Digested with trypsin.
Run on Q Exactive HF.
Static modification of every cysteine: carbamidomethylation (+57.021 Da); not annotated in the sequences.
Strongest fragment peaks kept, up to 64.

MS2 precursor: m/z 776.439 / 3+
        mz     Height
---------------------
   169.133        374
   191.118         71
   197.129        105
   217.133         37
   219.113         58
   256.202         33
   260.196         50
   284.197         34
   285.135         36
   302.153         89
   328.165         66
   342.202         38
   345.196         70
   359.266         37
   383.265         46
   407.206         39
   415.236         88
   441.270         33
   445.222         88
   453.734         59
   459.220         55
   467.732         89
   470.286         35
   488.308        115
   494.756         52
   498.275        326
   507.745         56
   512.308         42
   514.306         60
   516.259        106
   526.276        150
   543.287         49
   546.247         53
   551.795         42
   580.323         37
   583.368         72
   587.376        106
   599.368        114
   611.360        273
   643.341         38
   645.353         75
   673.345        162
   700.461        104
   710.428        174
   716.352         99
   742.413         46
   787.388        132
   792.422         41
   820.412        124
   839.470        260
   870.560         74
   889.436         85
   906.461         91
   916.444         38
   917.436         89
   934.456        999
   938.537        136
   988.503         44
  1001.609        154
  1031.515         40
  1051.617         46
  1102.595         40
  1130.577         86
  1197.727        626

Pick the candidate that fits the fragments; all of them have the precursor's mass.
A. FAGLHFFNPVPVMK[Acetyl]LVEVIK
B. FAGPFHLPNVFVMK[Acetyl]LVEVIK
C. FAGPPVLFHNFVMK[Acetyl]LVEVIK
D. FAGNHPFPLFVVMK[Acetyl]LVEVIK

Pick A, FAGLHFFNPVPVMK[Acetyl]LVEVIK.

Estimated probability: 0.99
Explained peaks: y2 = 260.196, y3 = 359.266, y4 = 488.308, y5 = 587.376, y6 = 700.461, y7 = 870.560, y8 = 1001.609, y10 = 1197.727, y10++ = 599.368, b2 = 219.113, b5 = 526.276, b6 = 673.345, b7 = 820.412, b8 = 934.456, b8++ = 467.732, b9 = 1031.515, b9++ = 516.259, b10 = 1130.577, b8-H2O = 916.444, b8-NH3 = 917.436, b8-NH3++ = 459.220, b9-NH3++ = 507.745, a2 = 191.118, a6 = 645.353, a7 = 792.422, a8 = 906.461, internal-PV-CO = 169.133, internal-PV = 197.129, internal-K[Acetyl]L-CO = 256.202, internal-K[Acetyl]L = 284.197, internal-HF = 285.135, internal-MK[Acetyl] = 302.153, internal-LVE = 342.202, internal-K[Acetyl]LV = 383.265, internal-MK[Acetyl]L = 415.236, internal-LVEV = 441.270, internal-PVMK[Acetyl] = 498.275, internal-K[Acetyl]LVE = 512.308, internal-VMK[Acetyl]L = 514.306, internal-HFFN = 546.247, internal-PVMK[Acetyl]L = 611.360, internal-PVMK[Acetyl]LV = 710.428